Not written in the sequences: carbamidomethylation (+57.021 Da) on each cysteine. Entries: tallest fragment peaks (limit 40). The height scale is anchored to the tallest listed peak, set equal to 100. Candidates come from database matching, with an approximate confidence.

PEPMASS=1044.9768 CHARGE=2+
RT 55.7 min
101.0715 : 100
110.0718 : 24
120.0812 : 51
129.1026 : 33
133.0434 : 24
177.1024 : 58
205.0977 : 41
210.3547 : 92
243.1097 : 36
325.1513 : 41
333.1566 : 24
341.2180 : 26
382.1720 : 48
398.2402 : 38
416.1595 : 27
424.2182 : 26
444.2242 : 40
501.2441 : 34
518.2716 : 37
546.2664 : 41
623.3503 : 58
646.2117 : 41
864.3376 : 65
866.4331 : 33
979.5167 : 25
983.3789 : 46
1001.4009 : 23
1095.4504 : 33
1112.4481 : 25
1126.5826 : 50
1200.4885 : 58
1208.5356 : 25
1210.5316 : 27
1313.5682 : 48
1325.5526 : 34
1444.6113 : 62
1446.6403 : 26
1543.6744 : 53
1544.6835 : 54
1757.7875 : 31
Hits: {"GFQGGVVMLAQHPSCADDIS": "90%"}
Mods: only the fixed ones
Elemental formula: C88H137N25O30S2
Calculated monoisotopic mass: 2087.9405 Da
Mass error: -0.7 ppm
Source protein: Golgi apparatus protein 1-like isoform X1 (LOC116292546, A0A6P8HIS0)
Residues: 88-107
Precursor neutral mass: 2087.939 Da
Peptide ends: one end was not made by the enzyme
Stretches of unproven order: G1-F2, G4-V6, A10-Q11, P13-S20
What each peak is: 864.34 (y8) | 1001.40 (y9) | 1200.49 (y11) | 1313.57 (y12) | 1444.61 (y13) | 1543.67 (y14) | 205.10 (b2) | 333.16 (b3) | 546.27 (b6) | 983.38 (y9-H2O) | 1112.45 (y10-NH3) | 177.10 (a2) | 518.27 (a6) | 243.11 (int. QGG) | 416.16 (int. PSCA) | 444.22 (int. MLAQ) | 646.21 (int. PSCADD) | 101.07 (imm Q) | 110.07 (imm H) | 120.08 (imm F) | 133.04 (imm C(cam)) | 1544.68 (y14 13C)

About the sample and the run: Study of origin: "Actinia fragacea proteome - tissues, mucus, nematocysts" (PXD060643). Organism(s): Actinia fragacea. Conditions of this sample: extract: SDT buffer protein extract, trypsin digest. The peptides come from proteins digested with trypsin. Instrument: Q Exactive HF; fragmentation: HCD.